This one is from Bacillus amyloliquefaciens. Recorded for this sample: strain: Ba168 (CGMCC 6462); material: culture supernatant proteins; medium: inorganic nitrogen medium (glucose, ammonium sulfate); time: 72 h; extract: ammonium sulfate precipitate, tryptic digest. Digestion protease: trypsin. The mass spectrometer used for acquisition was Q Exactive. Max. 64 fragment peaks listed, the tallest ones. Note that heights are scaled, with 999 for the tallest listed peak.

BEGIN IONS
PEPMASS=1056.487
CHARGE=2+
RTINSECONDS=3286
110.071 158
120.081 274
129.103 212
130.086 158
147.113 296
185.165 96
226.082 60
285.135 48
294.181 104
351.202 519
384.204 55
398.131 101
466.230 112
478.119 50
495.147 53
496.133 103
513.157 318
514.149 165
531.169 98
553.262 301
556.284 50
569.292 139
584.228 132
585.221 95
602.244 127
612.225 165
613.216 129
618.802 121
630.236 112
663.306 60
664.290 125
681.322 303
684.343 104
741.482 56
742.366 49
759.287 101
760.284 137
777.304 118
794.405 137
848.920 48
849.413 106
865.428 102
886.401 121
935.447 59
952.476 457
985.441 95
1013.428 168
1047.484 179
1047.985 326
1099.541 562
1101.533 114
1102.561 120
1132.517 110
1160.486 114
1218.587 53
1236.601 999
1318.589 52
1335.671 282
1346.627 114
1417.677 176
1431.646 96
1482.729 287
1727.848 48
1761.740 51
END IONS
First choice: ENGDDVFVHFSAIQSDGFK
Chance of being right: 99%
Chemical formula: C94H134N24O32
Calculated monoisotopic mass: 2110.9596 Da
Annotated peaks: 110.071: Imm-H | 120.081: Imm-F | 129.103: y1-H2O | 130.086: y1-NH3 | 147.113: y1 | 226.082: b2-H2O | 285.135: internal-HF | 294.181: y2 | 351.202: y3 | 384.204: internal-FVH | 398.131: b4-H2O | 466.230: y4 | 513.157: b5-H2O | 531.169: b5 | 553.262: y5 | 602.244: a6 | 612.225: b6-H2O | 613.216: b6-NH3 | 618.802: y11++ | 630.236: b6 | 663.306: y6-H2O | 664.290: y6-NH3 | 681.322: y6 | 759.287: b7-H2O | 760.284: b7-NH3 | 777.304: b7 | 794.405: y7 | 848.920: y15++ | 935.447: y9-NH3 | 952.476: y9 | 985.441: a9 | 1013.428: b9 | 1047.484: p-H2O++ | 1047.985: p-NH3++ | 1099.541: y10 | 1160.486: b10 | 1218.587: y11-H2O | 1236.601: y11 | 1335.671: y12 | 1431.646: b13 | 1482.729: y13